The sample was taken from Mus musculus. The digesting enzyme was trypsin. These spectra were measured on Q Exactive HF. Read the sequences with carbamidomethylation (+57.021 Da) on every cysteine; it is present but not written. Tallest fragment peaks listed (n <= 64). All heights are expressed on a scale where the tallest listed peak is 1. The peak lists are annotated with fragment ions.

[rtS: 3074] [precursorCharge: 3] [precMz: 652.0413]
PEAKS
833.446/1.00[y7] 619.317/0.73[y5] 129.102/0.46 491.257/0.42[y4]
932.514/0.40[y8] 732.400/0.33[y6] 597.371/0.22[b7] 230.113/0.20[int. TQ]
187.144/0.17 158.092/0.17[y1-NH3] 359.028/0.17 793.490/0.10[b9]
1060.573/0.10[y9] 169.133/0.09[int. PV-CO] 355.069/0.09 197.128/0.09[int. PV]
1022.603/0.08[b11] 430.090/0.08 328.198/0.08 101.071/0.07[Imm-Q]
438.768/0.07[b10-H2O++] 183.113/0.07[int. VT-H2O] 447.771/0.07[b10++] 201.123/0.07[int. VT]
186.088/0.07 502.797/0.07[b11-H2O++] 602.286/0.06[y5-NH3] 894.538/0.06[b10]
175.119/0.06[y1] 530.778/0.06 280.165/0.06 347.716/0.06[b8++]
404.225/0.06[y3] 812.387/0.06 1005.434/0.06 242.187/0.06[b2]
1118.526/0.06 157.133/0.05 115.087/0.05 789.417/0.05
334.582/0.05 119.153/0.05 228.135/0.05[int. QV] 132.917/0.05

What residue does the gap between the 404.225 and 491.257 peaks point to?
Subtraction gives 87.032, which matches the residue mass of serine (S) (87.032).

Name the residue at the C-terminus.
Arginine [R].

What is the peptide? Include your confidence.
LKAGVGAPVTQVTLQSTQR (98%)

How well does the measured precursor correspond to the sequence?
Error in ppm: +0.7 (calculated m/z 652.0409).

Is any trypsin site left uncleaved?
Count: 1. Location: after K2.

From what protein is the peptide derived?
Plectin (Plec, Q9QXS1), residues 640 to 658.